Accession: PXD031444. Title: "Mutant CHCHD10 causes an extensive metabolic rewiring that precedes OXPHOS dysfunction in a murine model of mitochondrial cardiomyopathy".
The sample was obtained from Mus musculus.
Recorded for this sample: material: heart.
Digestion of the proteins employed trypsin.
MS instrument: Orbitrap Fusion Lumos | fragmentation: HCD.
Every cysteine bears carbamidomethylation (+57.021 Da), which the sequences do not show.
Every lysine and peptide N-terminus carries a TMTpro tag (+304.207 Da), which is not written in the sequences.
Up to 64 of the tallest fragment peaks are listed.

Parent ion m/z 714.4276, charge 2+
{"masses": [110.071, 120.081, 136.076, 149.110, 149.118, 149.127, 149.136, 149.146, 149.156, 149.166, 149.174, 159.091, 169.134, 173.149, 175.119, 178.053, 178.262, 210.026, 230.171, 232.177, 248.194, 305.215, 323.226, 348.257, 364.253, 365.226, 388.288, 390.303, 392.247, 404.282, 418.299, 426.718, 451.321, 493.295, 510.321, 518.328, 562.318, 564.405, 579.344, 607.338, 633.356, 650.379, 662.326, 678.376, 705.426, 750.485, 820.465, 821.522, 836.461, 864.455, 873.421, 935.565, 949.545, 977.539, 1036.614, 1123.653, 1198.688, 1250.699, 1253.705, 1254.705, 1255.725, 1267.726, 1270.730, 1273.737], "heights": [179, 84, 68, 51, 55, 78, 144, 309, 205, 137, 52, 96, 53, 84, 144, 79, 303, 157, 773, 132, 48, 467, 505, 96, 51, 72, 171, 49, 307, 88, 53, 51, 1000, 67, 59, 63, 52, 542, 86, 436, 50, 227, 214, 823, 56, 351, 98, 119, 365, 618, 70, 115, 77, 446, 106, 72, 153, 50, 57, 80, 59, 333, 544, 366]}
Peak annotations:
y1: 451.321
y2: 564.405
y3: 750.485
y4: 821.522
y5: 935.565
y6: 1036.614
b1: 392.247
b2: 493.295
b3: 607.338
b4: 678.376
b5: 864.455
b6: 977.539
a1: 364.253
a3: 579.344
a4: 650.379
a5: 836.461
a6: 949.545
parent-H2O²⁺: 705.426
immonium W: 159.091
intact tag: 305.215
Possible peptides:
1) STNAWLK	confident, 99%
Mass error: -1.6 ppm
Intensity explained: 49%
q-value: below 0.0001
Protein: Cd155 (Pvr, Q91WP1)
Position in protein: 134-140
Taxon: Mus musculus